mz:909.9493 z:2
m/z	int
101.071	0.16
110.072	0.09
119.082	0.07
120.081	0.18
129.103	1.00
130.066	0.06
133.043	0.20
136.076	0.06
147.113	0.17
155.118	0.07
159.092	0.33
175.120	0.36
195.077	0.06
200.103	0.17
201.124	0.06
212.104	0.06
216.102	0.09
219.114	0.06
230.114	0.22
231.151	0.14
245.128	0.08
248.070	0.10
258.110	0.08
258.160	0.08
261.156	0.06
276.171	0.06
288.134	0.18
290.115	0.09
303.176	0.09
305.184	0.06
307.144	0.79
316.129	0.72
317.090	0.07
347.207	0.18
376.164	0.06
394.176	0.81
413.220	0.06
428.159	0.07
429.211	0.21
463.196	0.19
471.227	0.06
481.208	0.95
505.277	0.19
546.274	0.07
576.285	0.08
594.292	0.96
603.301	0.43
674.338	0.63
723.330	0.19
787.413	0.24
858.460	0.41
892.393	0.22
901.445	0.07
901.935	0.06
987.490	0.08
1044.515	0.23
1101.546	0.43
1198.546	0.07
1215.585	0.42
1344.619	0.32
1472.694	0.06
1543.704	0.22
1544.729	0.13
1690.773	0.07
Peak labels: 175.120 (y1 +R) | 303.176 (y2 +Q) | 546.274 (y4 +GW) | 603.301 (y5 +G) | 674.338 (y6 +A) | 787.413 (y7 +L) | 858.460 (y8 +A) | 987.490 (y9 +E) | 1044.515 (y10 +G) | 1101.546 (y11 +G) | 1215.585 (y12 +N) | 1344.619 (y13 +E) | 1472.694 (y14 +Q) | 1543.704 (y15 +A) | 1690.773 (y16 +F) | 276.171 (b2 +KF) | 347.207 (b3 +A) | 1198.546 (y12-NH3) | 258.160 (b2-H2O) | 901.445 (precursor-NH3^2) | 258.110 (GEA internal) | 101.071 (immonium Q) | 120.081 (immonium F) | 159.092 (immonium W)
Sequence: KFAQENGGEALAGGWQR
Est. probability: 0.99
PTMs: none; Molecular formula: C79H119N25O25; Theoretical neutral mass: 1817.8809 Da; Mass error: +1.7 ppm; Intensity explained: 37%; Bond coverage: 15 of 16; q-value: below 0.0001; Residues whose order the peaks leave open: G14-W15

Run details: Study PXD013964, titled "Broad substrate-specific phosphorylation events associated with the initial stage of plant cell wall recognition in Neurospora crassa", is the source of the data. Material from Neurospora crassa was analysed. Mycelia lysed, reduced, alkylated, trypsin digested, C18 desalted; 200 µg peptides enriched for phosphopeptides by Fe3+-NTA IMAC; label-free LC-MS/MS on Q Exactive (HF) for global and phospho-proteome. The sample: strain: FGSC 2489; genotype: wild type; medium: Vogel's salts, pre-grown on 2% sucrose; treatment: D-galacturonic acid + L-rhamnose; dose: 1 mM each; time: 2 minute. Digestion: trypsin.